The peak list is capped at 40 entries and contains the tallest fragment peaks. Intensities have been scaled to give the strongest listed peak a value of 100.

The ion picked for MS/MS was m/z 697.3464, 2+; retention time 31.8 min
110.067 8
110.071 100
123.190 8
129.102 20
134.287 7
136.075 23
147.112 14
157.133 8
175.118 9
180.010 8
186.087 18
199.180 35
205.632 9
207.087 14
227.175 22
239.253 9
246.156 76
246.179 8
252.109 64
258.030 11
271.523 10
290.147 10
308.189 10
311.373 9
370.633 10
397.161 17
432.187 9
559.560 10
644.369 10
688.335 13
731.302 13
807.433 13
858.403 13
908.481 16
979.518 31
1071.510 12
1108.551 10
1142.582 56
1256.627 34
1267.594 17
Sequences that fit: {"HNYATYGILDAR": "99%"}
Chemical formula: C62H92N18O19; Calculated monoisotopic mass: 1392.6786 Da; Mass error: -0.3 ppm; Matched intensity: 65%; Backbone bonds with an ion: 8 of 11; Precursor neutral mass: 1392.678 Da
Fragment annotation: 110.071 imm(H) | 136.075 imm(Y) | 175.118 y1 | 199.180 internal IL-CO | 227.175 internal IL | 246.156 y2 | 252.109 b2 | 397.161 b3-H2O | 644.369 y6 | 688.335 p-H2O^2 | 807.433 y7 | 908.481 y8 | 979.518 y9 | 1142.582 y10 | 1256.627 y11

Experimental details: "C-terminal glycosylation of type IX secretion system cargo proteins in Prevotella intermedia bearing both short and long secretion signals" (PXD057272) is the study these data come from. Species sampled: Prevotella intermedia ATCC 25611 = DSM 20706. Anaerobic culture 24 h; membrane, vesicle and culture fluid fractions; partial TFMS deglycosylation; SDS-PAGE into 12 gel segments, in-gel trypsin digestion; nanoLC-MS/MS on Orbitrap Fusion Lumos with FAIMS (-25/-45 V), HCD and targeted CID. Digest: trypsin. Mass spectrometer: Orbitrap Fusion Lumos.